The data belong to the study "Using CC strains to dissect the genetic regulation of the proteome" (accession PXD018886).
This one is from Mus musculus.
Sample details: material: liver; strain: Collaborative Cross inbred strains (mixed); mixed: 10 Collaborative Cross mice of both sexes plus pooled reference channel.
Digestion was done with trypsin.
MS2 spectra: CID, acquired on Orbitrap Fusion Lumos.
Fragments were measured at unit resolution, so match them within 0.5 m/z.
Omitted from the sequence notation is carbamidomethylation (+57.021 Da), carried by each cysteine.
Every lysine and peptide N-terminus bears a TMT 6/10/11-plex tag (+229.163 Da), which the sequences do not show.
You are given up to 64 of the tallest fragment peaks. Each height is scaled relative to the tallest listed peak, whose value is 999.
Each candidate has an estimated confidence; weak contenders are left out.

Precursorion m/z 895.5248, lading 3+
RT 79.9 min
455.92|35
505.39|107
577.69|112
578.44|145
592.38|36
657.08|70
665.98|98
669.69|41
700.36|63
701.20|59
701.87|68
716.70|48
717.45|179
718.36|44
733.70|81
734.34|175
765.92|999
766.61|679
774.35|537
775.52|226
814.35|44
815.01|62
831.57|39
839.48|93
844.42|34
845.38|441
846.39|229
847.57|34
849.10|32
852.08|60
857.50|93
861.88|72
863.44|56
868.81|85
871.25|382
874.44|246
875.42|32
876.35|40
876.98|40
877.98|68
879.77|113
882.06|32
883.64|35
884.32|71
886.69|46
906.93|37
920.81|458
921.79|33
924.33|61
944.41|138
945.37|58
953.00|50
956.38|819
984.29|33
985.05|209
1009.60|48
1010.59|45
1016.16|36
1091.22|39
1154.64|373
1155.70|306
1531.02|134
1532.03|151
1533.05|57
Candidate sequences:
* KIPIVSSM[Oxidation]AEPLVAGPDEK [confident]
PTMs: oxidation on M8
Monoisotopic mass: 2683.5439 Da
Matched intensity: 65%
Bonds covered: 10 of 18
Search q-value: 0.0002
Source protein: Na(+)/H(+) exchange regulatory cofactor NHE-RF3 (Pdzk1, Q9JIL4)
Measured neutral mass: 2683.553 Da
Residues whose order the peaks leave open: K1-I4, A9-E10, P11-L12, P16-D17, E18-K19
Matched peaks:
455.92|35 <b4²⁺>
505.39|107 <y2>
577.69|112 <y9²⁺>
578.44|145 <?>
592.38|36 <b7²⁺>
657.08|70 <?>
665.98|98 <b8²⁺>
669.69|41 <?>
700.36|63 <?>
701.20|59 <?>
701.87|68 <?>
716.70|48 <?>
717.45|179 <y4>
718.36|44 <y4 isotope>
733.70|81 <?>
734.34|175 <?>
765.92|999 <b10²⁺>
766.61|679 <?>
774.35|537 <y5>
775.52|226 <y5 isotope>
814.35|44 <?>
815.01|62 <?>
831.57|39 <?>
839.48|93 <?>
844.42|34 <?>
845.38|441 <y6>
846.39|229 <y6 isotope>
847.57|34 <?>
849.10|32 <?>
852.08|60 <?>
857.50|93 <?>
861.88|72 <?>
863.44|56 <?>
868.81|85 <?>
871.25|382 <b12²⁺>
874.44|246 <?>
875.42|32 <?>
876.35|40 <?>
876.98|40 <?>
877.98|68 <?>
879.77|113 <?>
882.06|32 <?>
883.64|35 <?>
884.32|71 <?>
886.69|46 <?>
906.93|37 <?>
920.81|458 <b13²⁺>
921.79|33 <?>
924.33|61 <?>
944.41|138 <y7>
945.37|58 <y7 isotope>
953.00|50 <?>
956.38|819 <b14²⁺>
984.29|33 <?>
985.05|209 <b15²⁺>
1009.60|48 <b5>
1010.59|45 <?>
1016.16|36 <?>
1091.22|39 <?>
1154.64|373 <y9>
1155.70|306 <y9 isotope>
1531.02|134 <b10>
1532.03|151 <b10 isotope>
1533.05|57 <?>